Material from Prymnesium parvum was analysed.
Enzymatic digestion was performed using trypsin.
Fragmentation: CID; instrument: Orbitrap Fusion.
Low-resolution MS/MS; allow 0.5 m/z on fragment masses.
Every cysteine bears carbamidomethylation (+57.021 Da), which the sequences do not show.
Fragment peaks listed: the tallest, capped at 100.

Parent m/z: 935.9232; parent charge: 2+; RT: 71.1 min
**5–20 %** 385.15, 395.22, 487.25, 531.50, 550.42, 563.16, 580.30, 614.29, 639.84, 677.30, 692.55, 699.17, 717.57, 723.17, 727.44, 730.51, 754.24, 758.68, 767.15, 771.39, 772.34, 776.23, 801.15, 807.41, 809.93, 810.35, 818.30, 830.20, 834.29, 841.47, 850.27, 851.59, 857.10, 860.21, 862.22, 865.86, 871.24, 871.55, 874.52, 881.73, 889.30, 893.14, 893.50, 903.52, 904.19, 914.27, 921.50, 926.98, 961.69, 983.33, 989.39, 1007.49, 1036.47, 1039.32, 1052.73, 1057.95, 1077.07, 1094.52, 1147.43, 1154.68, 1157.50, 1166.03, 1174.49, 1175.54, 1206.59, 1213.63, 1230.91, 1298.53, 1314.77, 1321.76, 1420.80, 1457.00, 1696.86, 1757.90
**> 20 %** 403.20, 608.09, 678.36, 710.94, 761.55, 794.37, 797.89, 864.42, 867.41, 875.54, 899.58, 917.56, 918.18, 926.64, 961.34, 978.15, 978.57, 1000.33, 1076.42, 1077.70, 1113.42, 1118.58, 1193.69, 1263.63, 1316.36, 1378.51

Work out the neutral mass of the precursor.
The calculation (m/z − 1.00728) × 2 returns 1869.832 Da.

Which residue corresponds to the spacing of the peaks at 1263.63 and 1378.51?
The residue matching the gap of 114.88 is aspartate (D), residue mass 115.03.

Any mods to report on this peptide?
Yes, as follows: oxidation on M13.

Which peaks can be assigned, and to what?
403.20	y_3
550.42	y_4
678.36	y_5
864.42	y_7
978.57	y_8
1077.70	y_9
1206.59	y_10
1263.63	y_11
1378.51	y_12
797.89	y_14++
1757.90	y_15
608.09	b_5
794.37	b_7
893.50	b_8
1007.49	b_9
1094.52	b_10
1193.69	b_11
1321.76	b_12
1696.86	b_15
776.23	b_7-H2O
875.54	b_8-H2O
989.39	b_9-H2O
1076.42	b_10-H2O
1175.54	b_11-H2O
580.30	a_5
926.64	precursor-H2O++

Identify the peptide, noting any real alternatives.
- IYSEDGEVNSVQM[+15.9949]DIR (99%)

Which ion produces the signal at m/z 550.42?
The m/z 550.42 peak is y_4, meaning the last 4 residues (MDIR), charge 1+.